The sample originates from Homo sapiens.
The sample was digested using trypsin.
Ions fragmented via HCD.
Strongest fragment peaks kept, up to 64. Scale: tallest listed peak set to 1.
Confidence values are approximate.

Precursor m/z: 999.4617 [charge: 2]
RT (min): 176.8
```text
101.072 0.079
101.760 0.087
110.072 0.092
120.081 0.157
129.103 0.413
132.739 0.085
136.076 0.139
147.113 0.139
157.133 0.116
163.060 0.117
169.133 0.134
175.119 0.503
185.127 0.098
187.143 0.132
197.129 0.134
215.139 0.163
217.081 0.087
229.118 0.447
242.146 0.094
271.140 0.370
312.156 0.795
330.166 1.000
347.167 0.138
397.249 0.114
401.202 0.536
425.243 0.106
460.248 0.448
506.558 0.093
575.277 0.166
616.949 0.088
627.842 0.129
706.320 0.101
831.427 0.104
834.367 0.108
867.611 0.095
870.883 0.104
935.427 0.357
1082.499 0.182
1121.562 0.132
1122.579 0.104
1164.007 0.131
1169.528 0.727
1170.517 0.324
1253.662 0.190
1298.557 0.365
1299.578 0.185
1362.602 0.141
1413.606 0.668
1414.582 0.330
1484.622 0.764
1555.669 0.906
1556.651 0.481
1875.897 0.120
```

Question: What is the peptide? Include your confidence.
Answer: IDTIAADESFTQMDLGDR [very high, 99%]

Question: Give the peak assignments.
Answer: 175.119 is y1; 347.167 is y3; 460.248 is y4; 575.277 is y5; 706.320 is y6; 834.367 is y7; 935.427 is y8; 1082.499 is y9; 1169.528 is y10; 1298.557 is y11; 1413.606 is y12; 1484.622 is y13; 1555.669 is y14; 229.118 is b2; 330.166 is b3; 312.156 is b3-H2O; 425.243 is b4-H2O; 157.133 is internal IA-CO; 185.127 is internal IA; 187.143 is internal TI-CO; 197.129 is internal TI-H2O; 215.139 is internal TI; 217.081 is internal DT; 401.202 is internal DTIA; 101.072 is imm. Q; 120.081 is imm. F

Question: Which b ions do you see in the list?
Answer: b2 and b3.

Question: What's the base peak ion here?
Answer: m/z 330.166 is due to b3, that is, the first 3 residues (IDT), charge 1+.

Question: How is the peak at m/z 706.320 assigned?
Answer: m/z 706.320 represents y6, namely the last 6 residues (MDLGDR), charge 1+.

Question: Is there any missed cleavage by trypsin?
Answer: No, none.